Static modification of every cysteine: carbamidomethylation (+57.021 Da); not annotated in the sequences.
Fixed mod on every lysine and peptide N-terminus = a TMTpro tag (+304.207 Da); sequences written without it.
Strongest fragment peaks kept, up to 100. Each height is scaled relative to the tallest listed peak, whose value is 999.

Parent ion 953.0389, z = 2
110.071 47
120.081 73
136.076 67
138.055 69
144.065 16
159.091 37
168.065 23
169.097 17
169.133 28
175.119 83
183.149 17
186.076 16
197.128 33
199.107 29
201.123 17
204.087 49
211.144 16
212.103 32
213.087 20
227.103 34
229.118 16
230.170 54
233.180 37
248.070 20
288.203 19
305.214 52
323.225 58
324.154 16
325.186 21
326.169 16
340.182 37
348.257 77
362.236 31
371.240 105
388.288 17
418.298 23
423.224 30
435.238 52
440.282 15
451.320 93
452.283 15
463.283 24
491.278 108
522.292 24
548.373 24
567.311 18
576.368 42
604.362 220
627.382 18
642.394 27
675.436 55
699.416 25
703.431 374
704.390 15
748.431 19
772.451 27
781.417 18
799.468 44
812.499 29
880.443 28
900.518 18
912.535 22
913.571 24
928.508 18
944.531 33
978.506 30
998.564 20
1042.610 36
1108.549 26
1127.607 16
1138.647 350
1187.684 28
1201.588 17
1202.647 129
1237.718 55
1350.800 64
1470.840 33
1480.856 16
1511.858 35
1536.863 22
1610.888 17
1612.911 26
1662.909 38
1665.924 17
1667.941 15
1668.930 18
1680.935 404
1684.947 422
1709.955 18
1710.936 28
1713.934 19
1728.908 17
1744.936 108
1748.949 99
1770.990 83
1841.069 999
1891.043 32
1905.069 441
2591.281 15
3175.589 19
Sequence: GELVPLETVLDM[Oxidation]LR
Posterior probability: 0.99
Alternative assignments: n/a
PTMs: oxidation on M12; Elemental formula: C78[13C]7H146N18[15N]2O26S; Calculated mass: 1904.0613 Da; Backbone bonds with an ion: 9 of 13; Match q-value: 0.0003; Measured neutral mass: 1904.063 Da
Peak labels: 175.12 (y1); 288.20 (y2); 305.21 (whole tag); 362.24 (b1); 371.24 (y3-CH4SO); 435.24 (y3); 463.28 (a2); 491.28 (b2); 576.37 (a3); 604.36 (b3); 675.44 (a4); 703.43 (b4); 799.47 (y7-CH4SO); 913.57 (b6); 928.51 (y8-CH4SO); 944.53 (precursor-NH3 2+); 1042.61 (b7); 1138.65 (y10-CH4SO); 1202.65 (y10); 1237.72 (y11-CH4SO); 1350.80 (y12-CH4SO); 1470.84 (b11); 1905.07 (precursor)

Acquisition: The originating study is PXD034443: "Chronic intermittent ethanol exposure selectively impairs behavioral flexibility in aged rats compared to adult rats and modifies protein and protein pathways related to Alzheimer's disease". Sample species: Rattus norvegicus. Conditions of this sample: material: hippocampus; time: aged (70 weeks old at start); tmt mix: ethanol gavage and water gavage rats; fraction: 17. Protease: trypsin. The experiment used Q Exactive HF as its mass spectrometer.